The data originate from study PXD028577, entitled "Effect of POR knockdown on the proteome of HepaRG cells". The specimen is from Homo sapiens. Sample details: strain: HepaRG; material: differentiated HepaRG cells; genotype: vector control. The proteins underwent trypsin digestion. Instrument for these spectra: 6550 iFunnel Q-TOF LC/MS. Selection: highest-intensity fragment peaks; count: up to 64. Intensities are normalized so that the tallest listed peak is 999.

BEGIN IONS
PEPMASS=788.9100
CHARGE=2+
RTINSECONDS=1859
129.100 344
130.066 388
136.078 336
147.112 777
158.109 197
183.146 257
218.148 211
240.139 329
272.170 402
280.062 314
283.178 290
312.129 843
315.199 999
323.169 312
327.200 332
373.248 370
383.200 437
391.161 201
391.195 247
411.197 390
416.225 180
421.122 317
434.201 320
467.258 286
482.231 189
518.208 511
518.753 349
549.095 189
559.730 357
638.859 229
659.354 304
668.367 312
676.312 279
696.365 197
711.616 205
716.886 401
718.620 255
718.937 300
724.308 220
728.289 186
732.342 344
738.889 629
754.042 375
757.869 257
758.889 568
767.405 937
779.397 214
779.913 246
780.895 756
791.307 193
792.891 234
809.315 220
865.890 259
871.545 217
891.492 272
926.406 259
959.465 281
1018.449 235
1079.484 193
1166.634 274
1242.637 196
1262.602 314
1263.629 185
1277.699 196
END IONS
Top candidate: (carb)-GPNVFQGYLKDPAK, strong, 90%
Elemental formula: C72H109N19O21
Calculated mass: 1575.8045 Da
Precursor mass error: +0.6 ppm
Precursor neutral mass: 1575.805 Da
Residues the ladder does not order: P2-N3, F5-Q6, G7-D11
Assignments: 147.11 y1, 218.15 y2, 315.20 y3, 891.49 y8, 1166.63 y10, 738.89 y13^2, 312.13 b3, 411.20 b4, 1262.60 b11, 383.20 a4, 779.91 p-18^2, 136.08 Y immonium